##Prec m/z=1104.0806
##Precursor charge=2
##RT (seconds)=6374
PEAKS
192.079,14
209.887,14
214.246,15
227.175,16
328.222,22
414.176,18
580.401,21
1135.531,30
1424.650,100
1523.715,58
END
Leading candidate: IITIGSVVGTMGNAGQANYAAAK, probability 0.60
Precursor neutral mass: 2206.147 Da
Fragment matches:
227.175: b2
328.222: b3
1135.531: y12
1424.650: y15
1523.715: y16

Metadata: Sample species: Salmonella enterica subsp. enterica serovar Typhimurium str. 14028S. The study examines how Salmonella Typhimurium adapts its proteome to growth outside the host, combining nutrient-rich (LB) or minimal (PCN) medium with growth temperatures from 8 °C to 37 °C. Whole-cell lysates of wild-type cultures at late-log phase were analysed by label-free quantification, with three biological replicates per condition. Each lower temperature was compared with 37 °C in the same medium. The sample: strain: 14028s (NCTC 12023); genotype: wild type; material: whole cell lysate; treatment: growth temperature 20 °C; medium: LB medium. Protein digestion was performed with trypsin. Instrument: Q Exactive.